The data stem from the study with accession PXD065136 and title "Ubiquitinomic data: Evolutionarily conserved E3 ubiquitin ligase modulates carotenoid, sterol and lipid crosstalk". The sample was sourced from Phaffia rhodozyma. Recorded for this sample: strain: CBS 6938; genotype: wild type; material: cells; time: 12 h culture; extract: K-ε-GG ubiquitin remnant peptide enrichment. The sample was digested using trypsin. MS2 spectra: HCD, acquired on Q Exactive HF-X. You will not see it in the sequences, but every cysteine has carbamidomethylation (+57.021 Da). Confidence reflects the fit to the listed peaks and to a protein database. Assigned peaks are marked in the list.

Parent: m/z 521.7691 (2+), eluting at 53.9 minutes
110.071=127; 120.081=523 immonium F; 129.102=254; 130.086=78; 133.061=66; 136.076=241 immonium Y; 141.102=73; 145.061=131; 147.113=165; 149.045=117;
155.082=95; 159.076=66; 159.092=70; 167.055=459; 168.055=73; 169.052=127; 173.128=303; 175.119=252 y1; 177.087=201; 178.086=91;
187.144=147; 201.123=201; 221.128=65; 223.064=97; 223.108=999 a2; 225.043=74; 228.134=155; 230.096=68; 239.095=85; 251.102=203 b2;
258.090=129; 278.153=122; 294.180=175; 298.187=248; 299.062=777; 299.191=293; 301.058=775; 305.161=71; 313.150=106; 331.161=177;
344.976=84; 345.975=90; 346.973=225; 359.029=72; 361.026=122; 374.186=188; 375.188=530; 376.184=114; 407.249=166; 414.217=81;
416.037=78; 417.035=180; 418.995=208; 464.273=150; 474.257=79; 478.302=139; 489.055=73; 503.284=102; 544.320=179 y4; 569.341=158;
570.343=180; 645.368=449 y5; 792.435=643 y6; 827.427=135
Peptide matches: {"SYFTQQLR": "secure, 98%"}
Modified residues: none
Elemental formula: C47H71N13O14
Theoretical neutral mass: 1041.5243 Da
Precursor mass error: -0.7 ppm
Intensity explained: 27%
Cleavages seen: 4 of 7
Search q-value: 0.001
Species: Phaffia rhodozyma
Order not shown by the fragments: S1-Y2, Q5-L7